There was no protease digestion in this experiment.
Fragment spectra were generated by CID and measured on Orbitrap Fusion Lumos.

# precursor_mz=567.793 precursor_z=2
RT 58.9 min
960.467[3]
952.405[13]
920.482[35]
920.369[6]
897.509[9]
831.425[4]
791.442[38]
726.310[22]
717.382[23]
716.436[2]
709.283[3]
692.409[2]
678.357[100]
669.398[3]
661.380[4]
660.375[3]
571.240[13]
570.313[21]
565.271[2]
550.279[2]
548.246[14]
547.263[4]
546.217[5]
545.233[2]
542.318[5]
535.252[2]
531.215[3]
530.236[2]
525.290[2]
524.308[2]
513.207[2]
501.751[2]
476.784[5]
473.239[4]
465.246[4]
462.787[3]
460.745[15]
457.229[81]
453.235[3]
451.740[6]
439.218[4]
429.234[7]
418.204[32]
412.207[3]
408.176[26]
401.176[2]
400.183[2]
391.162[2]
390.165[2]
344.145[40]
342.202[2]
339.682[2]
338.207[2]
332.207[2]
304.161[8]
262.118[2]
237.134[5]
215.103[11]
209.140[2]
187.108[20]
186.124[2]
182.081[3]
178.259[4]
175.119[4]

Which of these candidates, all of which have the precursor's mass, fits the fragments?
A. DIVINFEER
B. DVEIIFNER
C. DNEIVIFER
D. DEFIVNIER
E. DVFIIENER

Select B (DVEIIFNER). b and y ions that find a matching peak: 4 for A, 16 for B, 4 for C, 4 for D and 9 for E.

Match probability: 0.99
Annotation:
m/z 678.357: y5
m/z 457.229: b4
m/z 344.145: b3
m/z 791.442: y6
m/z 920.482: y7
m/z 418.204: y3
m/z 717.382: b6
m/z 570.313: b5
m/z 187.108: a2
m/z 460.745: y7++
m/z 548.246: y4-NH3
m/z 215.103: b2
m/z 304.161: y2
m/z 429.234: a4
m/z 451.740: y7-H2O++
m/z 542.318: a5
m/z 831.425: b7
m/z 439.218: b4-H2O
m/z 547.263: y4-H2O
m/z 175.119: y1
m/z 960.467: b8
m/z 342.202: int VEI
m/z 339.682: y5++
m/z 401.176: y3-NH3
m/z 565.271: y4
m/z 262.118: int FN
m/z 391.162: int FNE
Further peaks fit a co-eluting peptide: NVADYYPEY (2+, m/z 567.24): y1 182.081, b4 400.183, y3 408.176, y4 571.240, b6 726.310, y7 920.369, b8 952.405